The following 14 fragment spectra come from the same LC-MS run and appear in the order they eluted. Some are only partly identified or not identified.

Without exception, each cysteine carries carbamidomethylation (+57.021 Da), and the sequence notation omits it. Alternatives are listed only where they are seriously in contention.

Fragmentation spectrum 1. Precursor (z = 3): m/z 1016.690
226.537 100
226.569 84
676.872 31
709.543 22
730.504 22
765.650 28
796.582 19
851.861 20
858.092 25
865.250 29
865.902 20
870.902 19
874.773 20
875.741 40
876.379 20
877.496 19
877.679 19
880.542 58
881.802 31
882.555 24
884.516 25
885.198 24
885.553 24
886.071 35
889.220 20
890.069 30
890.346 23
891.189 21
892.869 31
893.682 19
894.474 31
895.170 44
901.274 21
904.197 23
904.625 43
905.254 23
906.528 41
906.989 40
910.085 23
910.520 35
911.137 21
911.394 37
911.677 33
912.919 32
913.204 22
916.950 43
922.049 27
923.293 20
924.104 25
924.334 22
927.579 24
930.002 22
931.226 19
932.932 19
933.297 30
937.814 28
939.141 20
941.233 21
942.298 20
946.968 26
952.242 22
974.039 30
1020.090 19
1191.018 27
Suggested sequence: unknown
Measured neutral mass: 3047.048 Da

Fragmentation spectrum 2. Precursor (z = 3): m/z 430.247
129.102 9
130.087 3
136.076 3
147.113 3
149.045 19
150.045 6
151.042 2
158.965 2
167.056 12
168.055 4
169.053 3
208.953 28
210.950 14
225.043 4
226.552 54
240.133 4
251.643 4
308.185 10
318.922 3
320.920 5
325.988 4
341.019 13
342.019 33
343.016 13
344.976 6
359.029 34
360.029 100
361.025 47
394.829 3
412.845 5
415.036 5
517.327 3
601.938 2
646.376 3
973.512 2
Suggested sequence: unidentified
Measured neutral mass: 1287.719 Da

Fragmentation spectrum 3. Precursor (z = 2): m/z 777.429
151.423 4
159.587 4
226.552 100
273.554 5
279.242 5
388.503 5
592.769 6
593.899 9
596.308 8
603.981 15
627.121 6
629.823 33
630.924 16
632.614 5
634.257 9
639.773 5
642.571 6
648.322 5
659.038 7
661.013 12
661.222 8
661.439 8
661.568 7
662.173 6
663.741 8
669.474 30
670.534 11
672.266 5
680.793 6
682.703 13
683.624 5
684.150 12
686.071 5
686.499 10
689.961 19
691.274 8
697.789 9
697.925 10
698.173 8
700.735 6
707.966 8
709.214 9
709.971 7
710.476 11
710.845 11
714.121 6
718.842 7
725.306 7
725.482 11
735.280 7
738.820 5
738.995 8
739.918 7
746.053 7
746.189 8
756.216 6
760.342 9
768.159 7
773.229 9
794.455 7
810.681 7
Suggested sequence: no peptide assigned
Measured neutral mass: 1552.843 Da

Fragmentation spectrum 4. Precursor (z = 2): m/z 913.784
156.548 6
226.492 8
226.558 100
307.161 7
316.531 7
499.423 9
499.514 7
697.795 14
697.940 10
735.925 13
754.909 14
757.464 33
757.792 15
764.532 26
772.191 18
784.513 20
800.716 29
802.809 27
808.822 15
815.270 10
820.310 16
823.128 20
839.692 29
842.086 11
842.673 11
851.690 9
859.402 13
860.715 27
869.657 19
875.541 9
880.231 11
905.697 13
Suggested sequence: unassigned
Measured neutral mass: 1825.553 Da

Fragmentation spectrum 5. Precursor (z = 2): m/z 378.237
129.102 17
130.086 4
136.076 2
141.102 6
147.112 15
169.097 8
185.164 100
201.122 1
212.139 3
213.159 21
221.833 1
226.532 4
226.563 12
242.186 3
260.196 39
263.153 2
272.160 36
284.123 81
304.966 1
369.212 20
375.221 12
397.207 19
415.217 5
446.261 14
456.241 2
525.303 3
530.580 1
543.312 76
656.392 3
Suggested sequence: VLPADLK
Certainty: 98%
Theoretical neutral mass: 754.4589 Da
Share of listed intensity explained: 90%
Protein: Nucleotide-binding protein (CBS1_07560, A0ABX5QSW8)
Taxon: Fervidobacterium changbaicum
Measured neutral mass: 754.459 Da
Peak assignments: y1-H2O = 129.102 | y1-NH3 = 130.086 | internal-PA-CO = 141.102 | y1 = 147.112 | internal-PA = 169.097 | a2 = 185.164 | b2 = 213.159 | y2-H2O = 242.186 | y2 = 260.196 | y5-H2O++ = 263.153 | y5++ = 272.160 | internal-PAD = 284.123 | y3 = 375.221 | internal-LPAD = 397.207 | y4 = 446.261 | y5-H2O = 525.303 | y5 = 543.312 | y6 = 656.392

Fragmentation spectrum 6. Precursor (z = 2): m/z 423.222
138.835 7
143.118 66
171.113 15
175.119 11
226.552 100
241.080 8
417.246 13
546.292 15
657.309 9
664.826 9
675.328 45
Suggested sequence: VAENVGEK
Certainty: 75%
Measured neutral mass: 844.429 Da
Peak assignments: a2 = 143.118 | b2 = 171.113 | y5 = 546.292 | y6-H2O = 657.309 | y6 = 675.328

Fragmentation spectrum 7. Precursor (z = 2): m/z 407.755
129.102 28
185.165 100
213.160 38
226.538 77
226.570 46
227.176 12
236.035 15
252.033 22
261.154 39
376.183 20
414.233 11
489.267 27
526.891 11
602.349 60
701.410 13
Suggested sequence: LVILDNK
Certainty: 95%
Theoretical neutral mass: 813.4960 Da
Share of listed intensity explained: 65%
Protein: Branched-chain amino acid ABC transporter substrate-binding protein (CBS1_07660, A0ABX5QSW6)
Taxon: Fervidobacterium changbaicum
Measured neutral mass: 813.495 Da
Peak assignments: y1-H2O = 129.102 | a2 = 185.165 | b2 = 213.160 | internal-IL = 227.176 | y2 = 261.154 | y3 = 376.183 | y4 = 489.267 | y5 = 602.349 | y6 = 701.410

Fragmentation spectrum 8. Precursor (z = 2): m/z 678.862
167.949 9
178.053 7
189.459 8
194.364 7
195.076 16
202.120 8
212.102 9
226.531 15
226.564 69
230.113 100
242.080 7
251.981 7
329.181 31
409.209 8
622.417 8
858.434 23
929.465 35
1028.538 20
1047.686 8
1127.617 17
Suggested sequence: not identified
Measured neutral mass: 1355.709 Da

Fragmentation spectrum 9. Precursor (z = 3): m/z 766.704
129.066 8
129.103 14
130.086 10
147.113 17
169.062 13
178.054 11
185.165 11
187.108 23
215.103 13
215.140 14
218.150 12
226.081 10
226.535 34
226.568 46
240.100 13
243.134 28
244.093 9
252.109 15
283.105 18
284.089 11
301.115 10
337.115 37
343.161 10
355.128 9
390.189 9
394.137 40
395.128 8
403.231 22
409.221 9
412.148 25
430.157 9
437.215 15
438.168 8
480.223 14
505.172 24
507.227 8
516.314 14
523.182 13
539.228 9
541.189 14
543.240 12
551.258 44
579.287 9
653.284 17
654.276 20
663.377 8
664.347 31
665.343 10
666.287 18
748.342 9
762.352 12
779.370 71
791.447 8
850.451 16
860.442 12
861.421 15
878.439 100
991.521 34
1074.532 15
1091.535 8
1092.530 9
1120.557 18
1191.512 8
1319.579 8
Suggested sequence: unidentified
Measured neutral mass: 2297.090 Da

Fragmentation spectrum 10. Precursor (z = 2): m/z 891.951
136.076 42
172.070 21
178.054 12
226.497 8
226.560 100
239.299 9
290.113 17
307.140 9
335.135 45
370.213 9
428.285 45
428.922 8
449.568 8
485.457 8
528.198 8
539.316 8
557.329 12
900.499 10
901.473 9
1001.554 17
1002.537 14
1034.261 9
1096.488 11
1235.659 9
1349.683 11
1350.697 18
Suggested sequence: no peptide assigned
Measured neutral mass: 1781.887 Da

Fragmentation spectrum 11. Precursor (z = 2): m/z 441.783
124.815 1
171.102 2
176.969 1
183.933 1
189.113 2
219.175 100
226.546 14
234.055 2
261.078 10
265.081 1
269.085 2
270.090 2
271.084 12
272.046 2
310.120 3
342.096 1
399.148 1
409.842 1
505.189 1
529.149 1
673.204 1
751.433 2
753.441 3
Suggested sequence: unassigned
Measured neutral mass: 881.551 Da

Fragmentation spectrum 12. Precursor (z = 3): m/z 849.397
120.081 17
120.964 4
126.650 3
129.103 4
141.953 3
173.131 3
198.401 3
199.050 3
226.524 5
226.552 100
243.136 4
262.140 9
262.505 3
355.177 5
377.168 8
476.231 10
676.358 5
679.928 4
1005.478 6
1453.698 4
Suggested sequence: WSVMSFLEIGDFENNTSIVDDK
Certainty: 60%
Measured neutral mass: 2545.169 Da
Peak assignments: imm F = 120.081 | y1-H2O = 129.103 | y2 = 262.140 | b3-H2O = 355.177 | y3 = 377.168 | y4 = 476.231 | y6 = 676.358 | y9 = 1005.478

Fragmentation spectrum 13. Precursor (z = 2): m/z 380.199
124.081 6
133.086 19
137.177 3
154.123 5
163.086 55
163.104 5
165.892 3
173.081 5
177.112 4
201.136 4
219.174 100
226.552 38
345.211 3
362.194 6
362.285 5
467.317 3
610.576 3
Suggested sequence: no confident match
Measured neutral mass: 758.383 Da

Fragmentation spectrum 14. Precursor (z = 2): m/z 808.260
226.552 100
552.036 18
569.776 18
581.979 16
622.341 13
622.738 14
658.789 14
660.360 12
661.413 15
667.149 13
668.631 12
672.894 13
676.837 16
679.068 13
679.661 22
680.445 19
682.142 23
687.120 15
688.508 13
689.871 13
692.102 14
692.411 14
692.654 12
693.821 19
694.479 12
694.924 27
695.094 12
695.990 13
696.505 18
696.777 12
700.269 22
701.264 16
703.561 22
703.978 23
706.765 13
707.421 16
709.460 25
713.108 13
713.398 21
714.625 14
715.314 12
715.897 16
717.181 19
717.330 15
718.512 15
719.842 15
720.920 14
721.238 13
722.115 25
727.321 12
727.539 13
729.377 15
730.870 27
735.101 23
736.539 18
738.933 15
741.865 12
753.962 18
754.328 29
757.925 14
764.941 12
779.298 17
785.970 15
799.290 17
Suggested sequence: no reliable match
Measured neutral mass: 1614.505 Da

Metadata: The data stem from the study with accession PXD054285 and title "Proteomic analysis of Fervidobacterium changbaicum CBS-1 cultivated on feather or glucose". Sample origin: Fervidobacterium changbaicum. Experimental condition: strain: CBS-1; genome: CP026721. Digestion protease: trypsin. MS/MS acquired on Orbitrap Exploris 480.